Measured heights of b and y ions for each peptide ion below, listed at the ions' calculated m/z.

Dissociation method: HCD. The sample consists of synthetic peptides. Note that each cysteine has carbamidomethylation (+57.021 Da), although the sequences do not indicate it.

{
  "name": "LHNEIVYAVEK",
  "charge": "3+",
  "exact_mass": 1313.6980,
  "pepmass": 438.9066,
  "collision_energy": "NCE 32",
  "mz_values": [147.113,223.634,247.622,251.150,276.155,304.164,305.166,365.193,375.224,435.229,446.261,494.236,601.314,607.320,609.324,706.388,708.393],
  "intensity_values": [3464,57,366,4338,3637,174,430,2134,3244,247,4641,9999,5312,4638,6454,1116,1804],
  "assignment": ["y1","y4 2+","b4 2+","b2","y2","b5 2+","y5 2+","b3","y3","b7 2+","y4","b4","y10 2+","b5","y5","b6","y6"]
}

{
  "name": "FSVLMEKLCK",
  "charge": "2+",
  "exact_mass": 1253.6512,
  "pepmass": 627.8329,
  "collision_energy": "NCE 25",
  "mz_values": [147.113,235.108,307.143,334.176,404.706,420.228,447.260,461.248,510.783,548.323,554.299,578.301,677.365,707.343,808.406,835.438,921.490,948.522,1020.558,1107.590,1108.553],
  "intensity_values": [2192,3025,1969,3603,450,1265,1608,2472,8236,1981,4638,433,4174,631,9999,402,9037,1194,2998,1009,1470],
  "assignment": ["y1","b2","y2","b3","y6 2+","y3","b4","y7 2+","y8 2+","y4","y9 2+","b5","y5","b6","y6","b7","y7","b8","y8","y9","b9"]
}

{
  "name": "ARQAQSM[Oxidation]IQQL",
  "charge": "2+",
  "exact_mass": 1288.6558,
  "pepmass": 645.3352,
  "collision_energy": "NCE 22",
  "mz_values": [132.102,228.146,260.160,356.204,388.219,395.187,427.241,451.729,501.303,515.759,555.300,579.788,609.817,642.332,648.339,735.371,789.367,863.429,902.451,934.466,1030.510,1062.525,1158.568],
  "intensity_values": [103,521,3808,253,1549,551,685,896,565,3581,2849,9999,51,706,248,948,1964,246,4294,94,5976,313,119],
  "assignment": ["y1","b2","y2","b3","y3","b7 2+","b4","b8 2+","y4","b9 2+","b5","b10 2+","y10 2+","b6","y5","y6","b7","y7","b8","y8","b9","y9","b10"]
}

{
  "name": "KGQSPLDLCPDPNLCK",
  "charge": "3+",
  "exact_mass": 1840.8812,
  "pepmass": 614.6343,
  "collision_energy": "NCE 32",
  "mz_values": [147.113,186.124,249.637,306.179,307.143,314.182,316.165,363.693,401.214,420.228,420.235,422.205,498.267,500.250,502.220,534.270,611.351,631.323,726.378,746.350,768.380,839.462,843.403,999.493,1003.434,1211.573],
  "intensity_values": [740,56,164,162,1444,516,546,1072,918,1282,1282,2153,267,175,728,433,1067,9999,6699,898,188,4914,7489,1050,429,148],
  "assignment": ["y1","b2","b5 2+","b6 2+","y2","b3","y5 2+","b7 2+","b4","y3","b8 2+","y7 2+","b5","b9 2+","y8 2+","y4","b6","y5","b7","y6","b14 2+","b8","y7","b9","y8","b11"]
}

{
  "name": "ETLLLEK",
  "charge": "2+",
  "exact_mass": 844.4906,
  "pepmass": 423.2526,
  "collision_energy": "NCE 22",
  "mz_values": [147.113,231.098,251.665,276.155,308.207,344.182,358.731,389.239,457.266,502.324,615.408,716.455],
  "intensity_values": [1487,446,133,3769,1466,119,265,9999,59,5956,3105,406],
  "assignment": ["y1","b2","y4 2+","y2","y5 2+","b3","y6 2+","y3","b4","y4","y5","y6"]
}

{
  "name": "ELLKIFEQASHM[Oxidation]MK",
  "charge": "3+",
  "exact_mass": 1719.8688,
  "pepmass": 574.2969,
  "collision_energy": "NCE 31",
  "mz_values": [147.113,243.134,278.153,281.627,325.143,356.218,360.662,424.691,425.189,489.213,562.747,597.397,619.289,648.851,649.280,683.336,720.317,722.369,739.878,744.465,787.889,796.420,848.375,873.508,977.418,1001.567,1124.486,1237.570],
  "intensity_values": [4914,6616,1354,1573,3337,749,1703,1499,4087,1409,4150,1293,7504,764,9999,7856,8344,1701,9096,925,612,1727,2049,2529,1682,759,1981,832],
  "assignment": ["y1","b2","y2","y4 2+","y5 2+","b3","y6 2+","y7 2+","y3","y8 2+","y9 2+","b5","y10 2+","b11 2+","y5","y11 2+","y6","b12 2+","y12 2+","b6","b13 2+","y13 2+","y7","b7","y8","b8","y9","y10"]
}

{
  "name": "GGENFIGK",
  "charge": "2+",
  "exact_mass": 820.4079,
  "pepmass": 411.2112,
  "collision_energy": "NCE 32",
  "mz_values": [115.050,147.113,204.134,244.093,317.218,358.136,464.287,505.204,578.330,707.372,764.394],
  "intensity_values": [2566,1587,9999,1421,3127,229,1815,408,2949,848,75],
  "assignment": ["b2","y1","y2","b3","y3","b4","y4","b5","y5","y6","y7"]
}

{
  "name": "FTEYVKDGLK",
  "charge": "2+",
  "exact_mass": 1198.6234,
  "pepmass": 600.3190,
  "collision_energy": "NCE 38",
  "mz_values": [147.113,249.123,260.197,317.218,330.208,378.166,411.740,432.245,476.261,526.785,541.229,560.340,659.409,822.472,940.441,951.515,1052.562],
  "intensity_values": [6943,4040,1180,7255,242,1667,1616,8647,290,1026,360,9999,7563,9643,446,6318,2932],
  "assignment": ["y1","b2","y2","y3","y6 2+","b3","y7 2+","y4","y8 2+","y9 2+","b4","y5","y6","y7","b8","y8","y9"]
}

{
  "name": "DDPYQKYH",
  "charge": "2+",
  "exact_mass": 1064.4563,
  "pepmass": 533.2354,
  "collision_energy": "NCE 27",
  "mz_values": [156.077,231.061,319.140,328.114,369.682,418.208,447.235,475.722,491.177,575.294,619.236,738.357,747.331,835.410,910.394],
  "intensity_values": [1094,451,249,234,93,9999,316,870,74,566,80,535,37,692,219],
  "assignment": ["y1","b2","y2","b3","y5 2+","y6 2+","y3","y7 2+","b4","y4","b5","y5","b6","y6","b7"]
}

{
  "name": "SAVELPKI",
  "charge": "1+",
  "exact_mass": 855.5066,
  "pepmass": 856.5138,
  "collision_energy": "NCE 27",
  "mz_values": [159.076,258.145,260.197,357.250,387.187,470.334,500.271,597.324,599.376,698.445,725.419],
  "intensity_values": [109,806,476,9999,2959,1460,1272,216,662,266,153],
  "assignment": ["b2","b3","y2","y3","b4","y4","b5","b6","y5","y6","b7"]
}